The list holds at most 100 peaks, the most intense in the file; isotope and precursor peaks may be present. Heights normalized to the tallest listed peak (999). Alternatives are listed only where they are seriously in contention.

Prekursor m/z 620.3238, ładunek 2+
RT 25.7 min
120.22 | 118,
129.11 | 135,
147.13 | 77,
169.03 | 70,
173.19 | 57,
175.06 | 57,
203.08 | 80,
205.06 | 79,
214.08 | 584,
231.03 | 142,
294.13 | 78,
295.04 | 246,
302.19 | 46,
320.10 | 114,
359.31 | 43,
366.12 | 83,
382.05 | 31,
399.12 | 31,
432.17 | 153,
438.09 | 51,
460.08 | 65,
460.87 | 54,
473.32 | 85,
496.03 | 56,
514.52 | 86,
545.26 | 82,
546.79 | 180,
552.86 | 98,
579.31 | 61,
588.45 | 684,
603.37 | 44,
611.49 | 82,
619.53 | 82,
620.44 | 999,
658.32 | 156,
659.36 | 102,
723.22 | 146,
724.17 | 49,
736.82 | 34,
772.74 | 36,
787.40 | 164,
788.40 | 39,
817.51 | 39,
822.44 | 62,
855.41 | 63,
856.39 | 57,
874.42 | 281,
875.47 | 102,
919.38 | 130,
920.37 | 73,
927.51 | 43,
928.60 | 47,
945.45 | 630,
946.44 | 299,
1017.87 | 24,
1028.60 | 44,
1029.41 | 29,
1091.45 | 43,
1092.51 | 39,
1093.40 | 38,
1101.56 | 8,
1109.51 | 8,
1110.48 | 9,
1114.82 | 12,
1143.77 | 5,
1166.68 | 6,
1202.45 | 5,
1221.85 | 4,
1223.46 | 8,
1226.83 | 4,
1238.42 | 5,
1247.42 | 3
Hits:
1. FM[+15.9949]ASEIIREK, probability 99%
Formula: C54H90N14O17S
Calculated monoisotopic mass: 1238.6329 Da
Bonds covered: 8 of 9
Observed mass: 1238.633 Da
Residues the ladder does not order: R8-E9
Fragment matches: 129.11 y1-18, 147.13 y1, 295.04 b2, 366.12 b3, 432.17 y3, 473.32 y8^2, 545.26 y4, 546.79 y9^2, 611.49 p-18^2, 658.32 y5, 787.40 y6, 788.40 y6 M+1, 874.42 y7, 875.47 y7 M+1, 927.51 y8-18, 945.45 y8

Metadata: The digesting enzyme was trypsin. Which instrument and fragmentation? Orbitrap Fusion and HCD. Expect fragment mass errors of up to 0.5 m/z.